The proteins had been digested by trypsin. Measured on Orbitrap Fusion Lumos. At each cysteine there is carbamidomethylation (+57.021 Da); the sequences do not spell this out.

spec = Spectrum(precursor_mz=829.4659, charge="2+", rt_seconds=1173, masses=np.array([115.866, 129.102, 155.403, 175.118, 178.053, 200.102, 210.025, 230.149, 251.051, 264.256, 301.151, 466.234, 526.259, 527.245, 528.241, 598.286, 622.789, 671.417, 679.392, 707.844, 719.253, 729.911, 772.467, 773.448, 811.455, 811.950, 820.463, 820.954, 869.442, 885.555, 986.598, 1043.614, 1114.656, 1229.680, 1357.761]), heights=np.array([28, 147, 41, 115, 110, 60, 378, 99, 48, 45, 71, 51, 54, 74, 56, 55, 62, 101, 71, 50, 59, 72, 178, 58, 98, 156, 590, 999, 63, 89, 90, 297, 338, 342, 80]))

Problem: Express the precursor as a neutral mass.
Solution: Result 1656.917 Da; calc: (m/z − 1.00728) × 2.

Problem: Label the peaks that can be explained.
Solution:
175.118	y(1)
200.102	b(2)
230.149	int TK
301.151	b(3)
526.259	b(5)-H2O
527.245	b(5)-NH3
598.286	b(6)-NH3
671.417	y(6)
679.392	y(13) 2+
729.911	y(14) 2+
772.467	y(7)
820.463	prec-H2O 2+
820.954	prec-NH3 2+
869.442	b(9)-NH3
885.555	y(8)
986.598	y(9)
1043.614	y(10)
1114.656	y(11)
1229.680	y(12)
1357.761	y(13)

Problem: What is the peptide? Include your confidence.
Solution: QATKDAGTITGLNVLR
Estimated probability: 0.99

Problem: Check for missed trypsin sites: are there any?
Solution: 1 found, after K4.